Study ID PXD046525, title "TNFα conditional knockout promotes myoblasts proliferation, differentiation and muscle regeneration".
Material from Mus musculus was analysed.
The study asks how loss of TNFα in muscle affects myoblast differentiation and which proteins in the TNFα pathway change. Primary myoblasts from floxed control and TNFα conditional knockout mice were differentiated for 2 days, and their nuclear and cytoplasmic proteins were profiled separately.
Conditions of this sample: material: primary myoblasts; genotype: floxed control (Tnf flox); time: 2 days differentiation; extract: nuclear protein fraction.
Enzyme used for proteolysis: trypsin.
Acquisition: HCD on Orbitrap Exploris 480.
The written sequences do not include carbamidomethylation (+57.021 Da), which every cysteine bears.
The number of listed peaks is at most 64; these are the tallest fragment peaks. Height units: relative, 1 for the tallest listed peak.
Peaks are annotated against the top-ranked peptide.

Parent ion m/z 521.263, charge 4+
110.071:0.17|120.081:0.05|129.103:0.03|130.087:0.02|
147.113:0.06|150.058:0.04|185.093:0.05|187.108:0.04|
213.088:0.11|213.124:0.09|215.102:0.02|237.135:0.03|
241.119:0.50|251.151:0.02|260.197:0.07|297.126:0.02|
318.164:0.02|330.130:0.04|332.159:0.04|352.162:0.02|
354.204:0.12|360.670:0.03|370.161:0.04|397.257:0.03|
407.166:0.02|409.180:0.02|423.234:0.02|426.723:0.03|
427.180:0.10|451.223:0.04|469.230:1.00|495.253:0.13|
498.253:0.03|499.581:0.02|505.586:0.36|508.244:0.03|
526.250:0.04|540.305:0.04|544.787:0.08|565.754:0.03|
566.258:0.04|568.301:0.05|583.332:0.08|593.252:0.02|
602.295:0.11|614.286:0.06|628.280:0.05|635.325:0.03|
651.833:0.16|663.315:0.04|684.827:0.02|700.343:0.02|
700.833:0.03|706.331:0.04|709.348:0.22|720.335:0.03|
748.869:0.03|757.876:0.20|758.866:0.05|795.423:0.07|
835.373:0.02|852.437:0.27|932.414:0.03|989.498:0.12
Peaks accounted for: 147.113 = y1 +K | 260.197 = y2 +L | 397.257 = y3 +H | 583.332 = y4 +W | 795.423 = y6 +PD | 852.437 = y7 +G | 426.723 = y7(2+) | 989.498 = y8 +H | 495.253 = y8(2+) | 544.787 = y9(2+) +V | 602.295 = y10(2+) +D | 651.833 = y11(2+) +V | 709.348 = y12(2+) +D | 757.876 = y13(2+) +P | 505.586 = y13(3+) | 241.119 = b2 +[Delta:H(2)C(2)]-VD | 354.204 = b3 +I | 469.230 = b4 +D | 568.301 = b5 +V | 129.103 = y1-H2O | 130.087 = y1-NH3 | 700.343 = y12-H2O(2+) | 700.833 = y12-NH3(2+) | 748.869 = y13-H2O(2+) | 451.223 = b4-H2O | 213.124 = a2 | 540.305 = a5 | 185.093 = PD-CO internal | 187.108 = DV-CO internal | 213.088 = PD internal | 215.102 = DV internal | 237.135 = VH internal | 251.151 = HL internal | 330.130 = DVD internal | 352.162 = DVH internal | 407.166 = HGPD internal | 427.180 = DVPD internal | 526.250 = PDVDV internal | 663.315 = PDVDVH internal | 110.071 = imm. H
Top hit: [Delta:H(2)C(2)]-VDIDVPDVDVHGPDWHLK
Estimated confidence: probable
PTMs: an acetaldehyde adduct on the N-terminus
Theoretical neutral mass: 2081.0218 Da
Explained intensity: 85%
Protein: AHNAK nucleoprotein (Ahnak, E9Q616)
Taxon: Mus musculus
Precursor neutral mass: 2081.023 Da